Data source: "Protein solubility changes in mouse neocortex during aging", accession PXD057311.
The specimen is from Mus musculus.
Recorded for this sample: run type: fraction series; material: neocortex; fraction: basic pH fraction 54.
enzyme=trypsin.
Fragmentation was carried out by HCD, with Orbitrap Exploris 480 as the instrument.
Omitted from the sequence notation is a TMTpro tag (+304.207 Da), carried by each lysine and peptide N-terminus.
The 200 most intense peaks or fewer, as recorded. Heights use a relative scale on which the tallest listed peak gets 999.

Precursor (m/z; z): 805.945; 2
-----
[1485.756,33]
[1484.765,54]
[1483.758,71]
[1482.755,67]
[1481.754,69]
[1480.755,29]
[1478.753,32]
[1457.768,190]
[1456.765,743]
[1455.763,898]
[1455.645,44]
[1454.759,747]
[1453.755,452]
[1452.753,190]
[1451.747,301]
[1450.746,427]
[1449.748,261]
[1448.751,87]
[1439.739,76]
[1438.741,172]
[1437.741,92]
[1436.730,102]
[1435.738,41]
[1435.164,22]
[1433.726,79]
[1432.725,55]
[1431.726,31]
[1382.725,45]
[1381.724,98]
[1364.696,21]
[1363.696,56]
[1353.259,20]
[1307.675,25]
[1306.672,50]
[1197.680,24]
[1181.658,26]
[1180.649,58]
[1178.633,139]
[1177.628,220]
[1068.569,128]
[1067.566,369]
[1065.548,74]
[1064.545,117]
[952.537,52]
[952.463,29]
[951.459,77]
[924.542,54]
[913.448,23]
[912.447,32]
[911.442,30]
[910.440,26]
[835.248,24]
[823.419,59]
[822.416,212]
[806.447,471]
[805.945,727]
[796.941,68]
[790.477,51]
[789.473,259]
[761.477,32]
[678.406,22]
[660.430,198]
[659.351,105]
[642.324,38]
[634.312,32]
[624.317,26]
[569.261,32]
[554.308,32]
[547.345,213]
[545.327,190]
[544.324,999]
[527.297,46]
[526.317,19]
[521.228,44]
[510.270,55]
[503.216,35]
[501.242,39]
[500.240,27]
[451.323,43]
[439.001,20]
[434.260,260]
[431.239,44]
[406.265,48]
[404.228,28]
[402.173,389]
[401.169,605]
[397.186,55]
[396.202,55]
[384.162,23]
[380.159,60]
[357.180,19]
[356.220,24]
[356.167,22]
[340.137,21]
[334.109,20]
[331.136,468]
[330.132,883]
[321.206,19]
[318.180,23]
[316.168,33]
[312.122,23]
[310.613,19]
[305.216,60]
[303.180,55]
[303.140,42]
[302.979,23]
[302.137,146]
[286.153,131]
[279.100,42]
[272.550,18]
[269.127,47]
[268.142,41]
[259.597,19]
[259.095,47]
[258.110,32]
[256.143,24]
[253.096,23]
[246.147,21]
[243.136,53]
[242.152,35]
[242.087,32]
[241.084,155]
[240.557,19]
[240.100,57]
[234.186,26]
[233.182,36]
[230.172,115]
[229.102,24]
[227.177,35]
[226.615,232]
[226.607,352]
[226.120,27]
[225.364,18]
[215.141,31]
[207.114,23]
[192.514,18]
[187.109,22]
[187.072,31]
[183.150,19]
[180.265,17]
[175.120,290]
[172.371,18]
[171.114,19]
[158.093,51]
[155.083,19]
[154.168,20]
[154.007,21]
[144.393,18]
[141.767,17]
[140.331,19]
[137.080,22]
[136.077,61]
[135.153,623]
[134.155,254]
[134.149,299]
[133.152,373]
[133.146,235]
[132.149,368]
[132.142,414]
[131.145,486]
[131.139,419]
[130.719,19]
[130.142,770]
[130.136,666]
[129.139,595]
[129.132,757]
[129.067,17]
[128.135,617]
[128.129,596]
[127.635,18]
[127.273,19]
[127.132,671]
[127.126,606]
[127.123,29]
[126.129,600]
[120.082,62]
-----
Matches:
#1 ELLEYDLQQR (confidence 99%)
Calculated monoisotopic mass: 1609.8636 Da
Share of listed intensity explained: 58%
Cleavages seen: 9 of 9
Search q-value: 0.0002
Protein's organism: Mus musculus
Order not shown by the fragments: none
Interpreted peaks: 126.129 -> tag reporter; 127.123 -> tag reporter; 127.126 -> tag reporter; 127.132 -> tag reporter; 128.129 -> tag reporter; 128.135 -> tag reporter; 129.132 -> tag reporter; 129.139 -> tag reporter; 130.136 -> tag reporter; 130.142 -> tag reporter; 131.139 -> tag reporter; 131.145 -> tag reporter; 132.142 -> tag reporter; 132.149 -> tag reporter; 133.146 -> tag reporter; 133.152 -> tag reporter; 134.149 -> tag reporter; 134.155 -> tag reporter; 135.153 -> tag reporter; 136.077 -> immonium Y; 158.093 -> y1-NH3+; 175.120 -> y1+; 286.153 -> y2-NH3+; 303.180 -> y2+; 305.216 -> intact tag; 356.220 -> int. LLE; 357.180 -> int. DLQ; 406.265 -> a1+; 431.239 -> y3+; 434.260 -> b1+; 521.228 -> int. LEYD; 526.317 -> y4-H2O+; 527.297 -> y4-NH3+; 544.324 -> y4+; 545.327 -> y4+ iso1; 547.345 -> b2+; 642.324 -> y5-NH3+; 659.351 -> y5+; 660.430 -> b3+; 761.477 -> a4+; 789.473 -> b4+; 790.477 -> b4+ iso1; 796.941 -> parent-H2O++; 805.945 -> parent++; 806.447 -> parent++ iso1; 822.416 -> y6+; 823.419 -> y6+ iso1; 924.542 -> a5+; 951.459 -> y7+; 952.463 -> y7+ iso1; 952.537 -> b5+; 1064.545 -> y8+; 1065.548 -> y8+ iso1; 1067.566 -> b6+; 1068.569 -> b6+ iso1; 1177.628 -> y9+; 1178.633 -> y9+ iso1; 1180.649 -> b7+; 1181.658 -> b7+ iso1